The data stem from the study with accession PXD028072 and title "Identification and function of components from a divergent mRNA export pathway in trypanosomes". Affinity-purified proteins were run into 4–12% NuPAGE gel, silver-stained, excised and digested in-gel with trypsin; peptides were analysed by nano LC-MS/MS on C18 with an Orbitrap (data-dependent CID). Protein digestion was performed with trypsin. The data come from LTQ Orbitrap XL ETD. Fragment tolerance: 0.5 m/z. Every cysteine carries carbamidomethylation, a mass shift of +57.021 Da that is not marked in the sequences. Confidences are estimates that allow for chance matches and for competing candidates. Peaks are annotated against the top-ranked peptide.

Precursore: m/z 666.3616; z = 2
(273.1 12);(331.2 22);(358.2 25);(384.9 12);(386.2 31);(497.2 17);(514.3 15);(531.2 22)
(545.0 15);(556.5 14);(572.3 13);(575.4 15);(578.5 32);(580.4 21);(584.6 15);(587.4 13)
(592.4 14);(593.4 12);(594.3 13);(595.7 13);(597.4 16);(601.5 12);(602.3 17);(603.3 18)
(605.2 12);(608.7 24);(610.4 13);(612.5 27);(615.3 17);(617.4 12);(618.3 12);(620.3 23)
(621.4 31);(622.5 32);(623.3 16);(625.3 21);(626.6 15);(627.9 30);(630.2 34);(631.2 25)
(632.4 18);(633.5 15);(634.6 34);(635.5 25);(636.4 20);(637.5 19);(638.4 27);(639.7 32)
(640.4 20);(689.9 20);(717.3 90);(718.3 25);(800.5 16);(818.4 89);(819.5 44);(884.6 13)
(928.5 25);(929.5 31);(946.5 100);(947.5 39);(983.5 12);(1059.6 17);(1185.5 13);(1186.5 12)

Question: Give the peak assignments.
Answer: [(273.1, "b3"), (331.2, "y3"), (358.2, "a4"), (386.2, "b4"), (497.2, "b5-NH3"), (514.3, "y5-NH3 or b5"), (531.2, "y5"), (587.4, "y11^2+ or a6"), (615.3, "b6"), (717.3, "y7"), (718.3, "y7 M+1"), (818.4, "y8"), (819.5, "y8 M+1"), (928.5, "y9-H2O"), (946.5, "y9"), (947.5, "y9 M+1"), (983.5, "b10-H2O"), (1059.6, "y10"), (1185.5, "b12"), (1186.5, "b12 M+1")]

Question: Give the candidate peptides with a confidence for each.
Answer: GTNIQTGETVAIK (0.99)